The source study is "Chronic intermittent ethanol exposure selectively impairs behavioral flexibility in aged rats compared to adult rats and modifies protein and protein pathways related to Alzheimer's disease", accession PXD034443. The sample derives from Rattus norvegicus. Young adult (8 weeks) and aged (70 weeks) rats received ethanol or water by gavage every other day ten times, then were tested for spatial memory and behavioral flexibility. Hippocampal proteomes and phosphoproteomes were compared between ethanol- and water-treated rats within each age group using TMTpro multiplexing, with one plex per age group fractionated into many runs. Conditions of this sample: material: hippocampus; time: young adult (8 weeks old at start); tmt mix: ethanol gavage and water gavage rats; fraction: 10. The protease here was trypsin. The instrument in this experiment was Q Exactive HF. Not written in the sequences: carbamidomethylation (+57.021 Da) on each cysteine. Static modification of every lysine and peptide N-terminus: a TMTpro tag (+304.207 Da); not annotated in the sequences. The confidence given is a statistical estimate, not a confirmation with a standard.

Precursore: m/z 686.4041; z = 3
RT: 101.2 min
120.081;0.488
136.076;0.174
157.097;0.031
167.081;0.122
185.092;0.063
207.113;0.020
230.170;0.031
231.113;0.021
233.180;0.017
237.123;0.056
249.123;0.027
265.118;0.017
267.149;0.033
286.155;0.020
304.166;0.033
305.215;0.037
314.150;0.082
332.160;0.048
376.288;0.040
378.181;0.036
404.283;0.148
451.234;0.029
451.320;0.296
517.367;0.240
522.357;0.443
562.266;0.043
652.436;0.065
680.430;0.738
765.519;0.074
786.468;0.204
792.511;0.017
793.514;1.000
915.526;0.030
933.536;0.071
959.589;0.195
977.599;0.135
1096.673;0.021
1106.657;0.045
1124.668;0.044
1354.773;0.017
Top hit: VLYLPSFFTYAK
Estimated probability: 99%
Modified residues: only the fixed ones
Chemical formula: C90[13C]14H155N15[15N]4O23
Monoisotopic mass: 2056.1894 Da
Mass error: +0.5 ppm
Share of listed intensity explained: 95%
Backbone bonds with an ion: 9 of 11
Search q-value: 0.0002
Source protein: Mitochondrial carrier homolog 1 (Mtch1, B0BN30)
Species: Rattus norvegicus
What each peak is: 120.081 is imm. F, 136.076 is imm. Y, 157.097 is internal PS-28, 167.081 is internal PS-18, 185.092 is internal PS, 231.113 is internal FT-18, 237.123 is internal TY-28, 249.123 is internal FT, 265.118 is internal TY, 305.215 is tag ion, 314.150 is internal PSF-18, 332.160 is internal PSF, 376.288 is a1, 404.283 is b1, 451.320 is y1, 517.367 is b2, 522.357 is y2, 652.436 is a3, 680.430 is b3, 765.519 is a4, 786.468 is y4, 793.514 is b4, 915.526 is y5-18, 933.536 is y5, 959.589 is b6-18, 977.599 is b6, 1096.673 is a7, 1106.657 is b7-18, 1124.668 is b7, 1354.773 is b9-18